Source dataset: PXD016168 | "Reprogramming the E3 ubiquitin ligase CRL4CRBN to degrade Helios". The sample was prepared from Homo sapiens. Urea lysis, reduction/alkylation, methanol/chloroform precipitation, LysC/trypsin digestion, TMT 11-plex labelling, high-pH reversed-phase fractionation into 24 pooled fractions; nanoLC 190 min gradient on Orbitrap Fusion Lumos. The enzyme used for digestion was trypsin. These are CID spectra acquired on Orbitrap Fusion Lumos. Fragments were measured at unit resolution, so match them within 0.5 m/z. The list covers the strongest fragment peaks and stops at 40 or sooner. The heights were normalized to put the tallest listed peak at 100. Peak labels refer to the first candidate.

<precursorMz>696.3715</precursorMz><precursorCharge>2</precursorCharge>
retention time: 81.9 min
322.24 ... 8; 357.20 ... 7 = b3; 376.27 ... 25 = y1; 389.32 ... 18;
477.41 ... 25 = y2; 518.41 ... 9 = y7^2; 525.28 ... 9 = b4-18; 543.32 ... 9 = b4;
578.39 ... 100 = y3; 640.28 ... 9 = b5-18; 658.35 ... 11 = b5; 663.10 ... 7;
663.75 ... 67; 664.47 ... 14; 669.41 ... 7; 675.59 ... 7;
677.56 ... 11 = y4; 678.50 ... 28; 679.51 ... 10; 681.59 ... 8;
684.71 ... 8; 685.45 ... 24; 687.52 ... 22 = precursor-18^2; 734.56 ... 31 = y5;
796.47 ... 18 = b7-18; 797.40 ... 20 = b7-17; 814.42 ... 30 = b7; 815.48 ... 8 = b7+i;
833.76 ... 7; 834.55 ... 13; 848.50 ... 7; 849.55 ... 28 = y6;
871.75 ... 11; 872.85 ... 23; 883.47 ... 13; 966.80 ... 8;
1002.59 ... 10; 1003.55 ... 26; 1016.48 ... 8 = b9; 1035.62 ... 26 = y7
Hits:
1. ENIWDGVTTK[TMT6plex] [secure]
PTMs: a TMT 6/10/11-plex tag on K10; Theoretical neutral mass: 1390.7295 Da; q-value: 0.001; Neutral mass: 1390.728 Da